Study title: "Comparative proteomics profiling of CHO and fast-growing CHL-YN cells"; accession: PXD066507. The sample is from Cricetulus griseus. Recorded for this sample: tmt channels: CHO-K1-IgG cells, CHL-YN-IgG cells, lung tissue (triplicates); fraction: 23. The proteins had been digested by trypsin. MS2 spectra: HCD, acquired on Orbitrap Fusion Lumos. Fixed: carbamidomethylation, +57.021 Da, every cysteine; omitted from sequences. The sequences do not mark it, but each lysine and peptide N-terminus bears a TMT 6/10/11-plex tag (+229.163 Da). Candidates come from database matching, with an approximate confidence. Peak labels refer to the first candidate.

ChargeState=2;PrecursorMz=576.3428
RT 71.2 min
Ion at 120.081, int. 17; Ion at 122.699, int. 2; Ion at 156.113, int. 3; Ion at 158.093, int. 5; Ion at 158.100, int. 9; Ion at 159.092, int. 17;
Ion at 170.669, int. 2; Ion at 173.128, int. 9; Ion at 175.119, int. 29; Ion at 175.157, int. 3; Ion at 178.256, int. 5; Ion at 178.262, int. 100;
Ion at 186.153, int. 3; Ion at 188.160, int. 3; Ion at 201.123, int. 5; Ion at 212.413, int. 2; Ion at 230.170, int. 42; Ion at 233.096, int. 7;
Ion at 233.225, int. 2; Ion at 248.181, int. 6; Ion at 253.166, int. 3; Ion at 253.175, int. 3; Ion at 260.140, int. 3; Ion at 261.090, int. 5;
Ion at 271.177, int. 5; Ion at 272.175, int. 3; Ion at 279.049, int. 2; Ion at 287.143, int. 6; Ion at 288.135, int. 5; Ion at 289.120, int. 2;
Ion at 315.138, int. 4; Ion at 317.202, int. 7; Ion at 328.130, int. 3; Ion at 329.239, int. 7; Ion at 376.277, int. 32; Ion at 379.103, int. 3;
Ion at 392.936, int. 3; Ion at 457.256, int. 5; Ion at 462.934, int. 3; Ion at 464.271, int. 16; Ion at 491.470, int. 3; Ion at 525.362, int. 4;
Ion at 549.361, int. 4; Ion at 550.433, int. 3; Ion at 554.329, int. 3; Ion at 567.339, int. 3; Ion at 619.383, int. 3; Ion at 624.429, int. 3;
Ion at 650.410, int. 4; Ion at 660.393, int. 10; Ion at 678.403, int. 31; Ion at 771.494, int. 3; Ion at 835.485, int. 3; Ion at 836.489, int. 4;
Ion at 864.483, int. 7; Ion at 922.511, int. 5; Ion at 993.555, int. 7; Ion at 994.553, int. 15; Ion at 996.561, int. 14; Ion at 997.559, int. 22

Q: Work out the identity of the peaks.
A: y1 +R at 175.119; y6 at 835.485; b1 +S at 317.202; b2 +F at 464.271; b4 +IT at 678.403; b5 +W at 864.483; y1-NH3 at 158.093; y2-NH3 at 271.177; y3-NH3 at 457.256; b4-H2O at 660.393; a3 at 549.361; a4 at 650.410; a5 at 836.489; precursor-H2O^2+ at 567.339; Imm-F at 120.081; Imm-W at 159.092; tag ion at 230.170

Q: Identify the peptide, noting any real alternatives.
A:
#1 SFITWLR (very likely)

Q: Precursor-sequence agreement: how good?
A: The computed m/z is 576.3424; the error is therefore +0.8 ppm.